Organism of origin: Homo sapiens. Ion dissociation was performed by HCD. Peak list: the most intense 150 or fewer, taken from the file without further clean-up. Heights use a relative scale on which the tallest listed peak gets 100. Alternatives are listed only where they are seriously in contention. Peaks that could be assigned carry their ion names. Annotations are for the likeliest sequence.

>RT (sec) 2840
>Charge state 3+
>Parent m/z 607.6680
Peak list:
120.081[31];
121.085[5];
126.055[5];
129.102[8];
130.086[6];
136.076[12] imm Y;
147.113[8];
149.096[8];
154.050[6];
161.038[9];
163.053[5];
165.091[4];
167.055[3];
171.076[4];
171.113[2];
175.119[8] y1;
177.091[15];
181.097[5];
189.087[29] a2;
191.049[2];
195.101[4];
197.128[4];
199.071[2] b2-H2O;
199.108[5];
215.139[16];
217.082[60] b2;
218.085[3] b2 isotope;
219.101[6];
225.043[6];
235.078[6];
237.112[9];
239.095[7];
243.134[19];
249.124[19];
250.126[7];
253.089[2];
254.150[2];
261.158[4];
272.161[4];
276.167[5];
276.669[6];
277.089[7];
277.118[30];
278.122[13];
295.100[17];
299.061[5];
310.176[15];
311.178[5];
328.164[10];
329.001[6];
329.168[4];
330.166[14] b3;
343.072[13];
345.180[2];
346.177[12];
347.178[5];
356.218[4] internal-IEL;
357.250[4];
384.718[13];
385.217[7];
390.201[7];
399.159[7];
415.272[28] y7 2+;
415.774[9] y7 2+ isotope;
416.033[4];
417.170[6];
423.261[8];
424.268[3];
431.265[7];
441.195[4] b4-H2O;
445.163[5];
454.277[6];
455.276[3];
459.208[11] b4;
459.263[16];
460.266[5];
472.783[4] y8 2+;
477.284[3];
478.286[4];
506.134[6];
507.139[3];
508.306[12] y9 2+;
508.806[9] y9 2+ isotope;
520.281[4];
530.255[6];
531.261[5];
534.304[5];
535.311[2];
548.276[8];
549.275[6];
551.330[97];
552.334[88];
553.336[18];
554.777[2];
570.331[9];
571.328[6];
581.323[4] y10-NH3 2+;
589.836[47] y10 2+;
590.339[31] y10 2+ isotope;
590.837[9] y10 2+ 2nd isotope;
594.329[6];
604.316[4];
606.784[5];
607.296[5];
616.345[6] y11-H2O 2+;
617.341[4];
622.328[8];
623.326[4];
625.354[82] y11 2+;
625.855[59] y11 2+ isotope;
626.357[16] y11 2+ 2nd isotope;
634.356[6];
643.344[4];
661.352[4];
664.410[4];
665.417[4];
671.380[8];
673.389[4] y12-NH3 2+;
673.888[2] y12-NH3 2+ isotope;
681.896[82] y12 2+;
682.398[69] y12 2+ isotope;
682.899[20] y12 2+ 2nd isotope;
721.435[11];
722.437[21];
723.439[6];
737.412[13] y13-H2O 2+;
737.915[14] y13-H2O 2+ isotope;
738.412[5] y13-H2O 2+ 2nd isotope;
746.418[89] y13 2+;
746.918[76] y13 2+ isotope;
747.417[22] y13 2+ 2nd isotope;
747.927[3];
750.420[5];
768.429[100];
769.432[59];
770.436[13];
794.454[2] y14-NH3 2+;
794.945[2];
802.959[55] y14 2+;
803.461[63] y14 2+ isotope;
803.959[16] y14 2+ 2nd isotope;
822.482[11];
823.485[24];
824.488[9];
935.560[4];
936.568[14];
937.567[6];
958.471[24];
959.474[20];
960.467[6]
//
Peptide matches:
#1 SEIELAYADVAKRLSR (high)
Molecular formula: C79H133N23O26
Explained intensity: 46%
Protein match: Chloride intracellular channel protein 5 (CLIC5, Q9NZA1)
Species: Homo sapiens
Neutral mass: 1819.982 Da
Order taken from the database: S1-E2, V10-S15